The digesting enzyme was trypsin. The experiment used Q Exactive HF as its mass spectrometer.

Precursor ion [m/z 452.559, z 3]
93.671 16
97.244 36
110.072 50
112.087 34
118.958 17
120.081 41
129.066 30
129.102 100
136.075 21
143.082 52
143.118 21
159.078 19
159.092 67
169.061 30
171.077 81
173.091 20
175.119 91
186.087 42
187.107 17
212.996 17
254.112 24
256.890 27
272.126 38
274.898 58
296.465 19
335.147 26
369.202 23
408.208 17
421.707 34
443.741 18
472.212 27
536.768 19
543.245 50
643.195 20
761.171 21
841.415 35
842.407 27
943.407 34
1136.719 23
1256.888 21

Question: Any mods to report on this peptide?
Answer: Yes (carbamidomethylation on C10).

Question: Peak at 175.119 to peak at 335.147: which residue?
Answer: Gap: 160.028 | Match: cysteine (C) with carbamidomethylation | Residue mass: 160.031

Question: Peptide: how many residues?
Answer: Number of residues: 11.

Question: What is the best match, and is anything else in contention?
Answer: GQVKDVWAHC[Carbamidomethyl]R
Chance of being right: 0.99
Alternative assignments: -

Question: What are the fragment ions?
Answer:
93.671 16 ?
97.244 36 ?
110.072 50 imm(H)
112.087 34 imm(R-NH3)
118.958 17 ?
120.081 41 ?
129.066 30 ?
129.102 100 ?
136.075 21 ?
143.082 52 ?
143.118 21 ?
159.078 19 ?
159.092 67 imm(W)
169.061 30 b2-NH3
171.077 81 ?
173.091 20 ?
175.119 91 y1
186.087 42 b2
187.107 17 ?
212.996 17 ?
254.112 24 ?
256.890 27 ?
272.126 38 y4 2+
274.898 58 ?
296.465 19 ?
335.147 26 y2
369.202 23 ?
408.208 17 ?
421.707 34 ?
443.741 18 ?
472.212 27 y3
536.768 19 ?
543.245 50 y4
643.195 20 ?
761.171 21 ?
841.415 35 ?
842.407 27 ?
943.407 34 y7
1136.719 23 ?
1256.888 21 ?

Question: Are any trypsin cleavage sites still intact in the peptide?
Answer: Missed after K4; count 1.

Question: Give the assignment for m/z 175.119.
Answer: The signal at m/z 175.119 corresponds to y1, namely the last residue (R), charge 1+.

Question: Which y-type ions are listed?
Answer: y1, y2, y3, y4 and y7.